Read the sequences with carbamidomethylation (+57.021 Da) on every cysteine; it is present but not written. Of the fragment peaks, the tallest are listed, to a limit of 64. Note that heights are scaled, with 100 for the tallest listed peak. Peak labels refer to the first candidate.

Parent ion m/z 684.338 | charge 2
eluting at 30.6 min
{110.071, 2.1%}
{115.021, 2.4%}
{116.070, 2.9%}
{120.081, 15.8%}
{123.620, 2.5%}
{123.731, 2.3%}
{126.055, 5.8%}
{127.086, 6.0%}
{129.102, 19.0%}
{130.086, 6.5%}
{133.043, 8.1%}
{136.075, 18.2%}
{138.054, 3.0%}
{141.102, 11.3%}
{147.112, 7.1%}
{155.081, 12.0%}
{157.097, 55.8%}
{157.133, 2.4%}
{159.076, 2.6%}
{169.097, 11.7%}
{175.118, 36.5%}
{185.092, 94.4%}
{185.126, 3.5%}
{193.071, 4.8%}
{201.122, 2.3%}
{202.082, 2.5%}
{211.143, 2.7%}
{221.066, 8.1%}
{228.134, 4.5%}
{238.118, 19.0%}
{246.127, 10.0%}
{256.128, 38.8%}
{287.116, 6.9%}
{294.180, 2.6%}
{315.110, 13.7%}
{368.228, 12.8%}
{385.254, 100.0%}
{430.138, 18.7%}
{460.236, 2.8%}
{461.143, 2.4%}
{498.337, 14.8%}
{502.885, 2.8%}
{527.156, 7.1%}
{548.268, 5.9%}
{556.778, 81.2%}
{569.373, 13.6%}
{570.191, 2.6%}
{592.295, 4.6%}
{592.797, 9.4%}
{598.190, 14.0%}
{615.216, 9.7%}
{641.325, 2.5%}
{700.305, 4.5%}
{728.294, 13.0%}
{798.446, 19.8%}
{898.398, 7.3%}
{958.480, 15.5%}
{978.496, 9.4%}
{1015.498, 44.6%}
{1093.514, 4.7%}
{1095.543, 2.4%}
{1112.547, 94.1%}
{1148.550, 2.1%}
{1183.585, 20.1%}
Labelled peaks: 385.254 y3; 185.092 b2; 1112.547 y10; 556.778 y10 2+; 157.097 a2; 1015.498 y9; 256.128 b3; 175.118 y1; 1183.585 y11; 798.446 y7; 238.118 b3-H2O; 430.138 int(PGCD); 958.480 y8; 498.337 y4; 315.110 int(PGC); 569.373 y5; 368.228 y3-NH3; 155.081 int(PG); 169.097 int(PA); 141.102 int(PA-CO); 615.216 int(PGCDNA); 133.043 immonium C(cam); 127.086 int(PG-CO); 548.268 y10-NH3 2+; 592.295 y11 2+; 228.134 a3; 185.126 int(AI); 211.143 int(IP); 157.133 int(AI-CO); 461.143 int(CDNA)
Likeliest peptide: SPAPGCDNAIPLR (0.99)
Mods: only the fixed ones
Calculated monoisotopic mass: 1366.6663 Da
Intensity explained: 79%
Bond coverage: 9 of 12
Protein match: Mucin-5B (MUC5B, Q9HC84)
Position in protein: 5002-5014
Taxon: Homo sapiens
Neutral mass: 1366.661 Da
Termini: one end was not made by the enzyme
Order not fixed by the main ion series: S1-P2, D7-N8, P11-L12

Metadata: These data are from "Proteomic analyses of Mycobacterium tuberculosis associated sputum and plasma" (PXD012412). Species listed for the study: Mycobacterium tuberculosis and Homo sapiens. Experimental condition: extract: FASP tryptic digest. enzyme=trypsin. The spectra come from Q Exactive, and fragmentation was by HCD.